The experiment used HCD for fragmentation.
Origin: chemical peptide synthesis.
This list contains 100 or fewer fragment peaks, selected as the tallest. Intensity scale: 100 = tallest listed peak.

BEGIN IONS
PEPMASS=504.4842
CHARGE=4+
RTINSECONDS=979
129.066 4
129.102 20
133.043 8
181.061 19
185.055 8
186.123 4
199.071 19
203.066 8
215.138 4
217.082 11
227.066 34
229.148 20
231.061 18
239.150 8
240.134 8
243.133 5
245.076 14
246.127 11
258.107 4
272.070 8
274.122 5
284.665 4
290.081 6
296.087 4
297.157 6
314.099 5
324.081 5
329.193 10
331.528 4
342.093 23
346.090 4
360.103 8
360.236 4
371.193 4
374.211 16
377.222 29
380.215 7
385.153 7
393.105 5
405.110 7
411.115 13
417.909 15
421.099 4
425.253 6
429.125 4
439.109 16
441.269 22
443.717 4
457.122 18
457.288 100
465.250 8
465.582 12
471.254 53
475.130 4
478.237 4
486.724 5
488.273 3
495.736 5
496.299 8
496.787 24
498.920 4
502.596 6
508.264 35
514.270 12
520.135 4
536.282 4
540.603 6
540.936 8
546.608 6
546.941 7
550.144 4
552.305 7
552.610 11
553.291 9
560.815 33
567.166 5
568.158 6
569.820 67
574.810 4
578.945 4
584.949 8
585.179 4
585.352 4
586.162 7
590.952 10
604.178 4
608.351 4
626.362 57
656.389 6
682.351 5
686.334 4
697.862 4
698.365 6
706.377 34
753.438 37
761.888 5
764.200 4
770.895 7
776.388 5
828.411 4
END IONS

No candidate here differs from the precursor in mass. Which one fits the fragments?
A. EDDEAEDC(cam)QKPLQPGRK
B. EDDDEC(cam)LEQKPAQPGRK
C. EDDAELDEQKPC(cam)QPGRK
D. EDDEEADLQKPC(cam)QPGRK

Final answer: B, EDDDEC(cam)LEQKPAQPGRK. Per candidate, the matched b and y ions number 9 for A, 24 for B, 9 for C and 9 for D.

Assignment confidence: 99%
Explained peaks:
* 129.102 = y1-H2O+
* 133.043 = immonium C(cam)
* 203.066 = int(DD-CO)
* 215.138 = int(LE-CO)
* 217.082 = a2+
* 227.066 = b2-H2O+
* 229.148 = y4++
* 231.061 = int(DD)
* 243.133 = int(LE)
* 245.076 = b2+
* 246.127 = int(C(cam)L-CO)
* 258.107 = int(EQ)
* 272.070 = int(EC(cam)-H2O)
* 274.122 = int(C(cam)L)
* 284.665 = y5-NH3++
* 290.081 = int(EC(cam))
* 297.157 = int(PAQ)
* 342.093 = b3-H2O+
* 346.090 = int(DDD)
* 360.103 = b3+
* 360.236 = y3+
* 371.193 = int(LEQ)
* 377.222 = y7++
* 380.215 = y10+++
* 405.110 = int(DEC(cam))
* 417.909 = y11+++
* 425.253 = int(QKPA)
* 441.269 = y8++
* 457.122 = b4-H2O+
* 457.288 = y4+
* 471.254 = y12+++
* 475.130 = b4+
* 496.787 = y9-NH3++
* 514.270 = y13+++
* 520.135 = int(DDEC(cam))
* 552.610 = y14+++
* 560.815 = y10-H2O++
* 569.820 = y10++
* 585.352 = y5+
* 586.162 = b5-H2O+
* 590.952 = y15+++
* 604.178 = b5+
* 626.362 = y11++
* 656.389 = y6+
* 697.862 = y12-NH3++
* 698.365 = y12-NH3++ iso1
* 706.377 = y12++
* 753.438 = y7+
* 761.888 = y13-H2O++
* 764.200 = b6+
* 770.895 = y13++
* 828.411 = y14++